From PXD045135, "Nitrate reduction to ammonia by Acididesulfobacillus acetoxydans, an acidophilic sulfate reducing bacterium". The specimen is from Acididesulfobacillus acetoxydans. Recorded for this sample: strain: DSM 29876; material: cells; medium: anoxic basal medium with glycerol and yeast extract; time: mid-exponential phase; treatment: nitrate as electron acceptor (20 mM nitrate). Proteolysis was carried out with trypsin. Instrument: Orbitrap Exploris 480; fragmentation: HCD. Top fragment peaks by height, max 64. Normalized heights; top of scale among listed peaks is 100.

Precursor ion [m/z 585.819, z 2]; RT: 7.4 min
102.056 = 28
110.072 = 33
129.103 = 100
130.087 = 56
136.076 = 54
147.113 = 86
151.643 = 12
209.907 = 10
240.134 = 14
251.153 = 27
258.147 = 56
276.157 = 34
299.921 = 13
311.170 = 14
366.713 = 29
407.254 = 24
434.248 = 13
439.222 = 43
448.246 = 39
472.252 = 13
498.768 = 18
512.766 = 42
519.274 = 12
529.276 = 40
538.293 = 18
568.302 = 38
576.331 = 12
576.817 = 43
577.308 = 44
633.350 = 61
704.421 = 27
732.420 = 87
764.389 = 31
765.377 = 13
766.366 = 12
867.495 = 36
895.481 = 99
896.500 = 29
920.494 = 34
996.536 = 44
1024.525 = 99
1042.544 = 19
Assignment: LHRPEVYEK
ID confidence: 0.99
PTMs: none | Chemical formula: C53H83N15O15 | Calculated monoisotopic mass: 1169.6193 Da | Intensity explained: 84% | Bond coverage: 7 of 8 | From protein: N-acetyl-gamma-glutamyl-phosphate reductase (argC, A0A8S0Y235) | Residues the ladder does not order: P4-E5
Explained peaks: y1+ +K 147.113, y2+ +E 276.157, y3+ +Y 439.222, y4+ +V 538.293, y6+ +PE 764.389, y7+ +R 920.494, y8++ +H 529.276, b2+ +LH 251.153, b3+ +R 407.254, b5+ +PE 633.350, b6+ +V 732.420, b6++ 366.713, b7+ +Y 895.481, b7++ 448.246, b8+ +E 1024.525, b8++ 512.766, y1-H2O+ 129.103, y1-NH3+ 130.087, y2-H2O+ 258.147, a6+ 704.421, a7+ 867.495, a8+ 996.536, parent-H2O++ 576.817, parent-NH3++ 577.308, E immonium 102.056, H immonium 110.072, Y immonium 136.076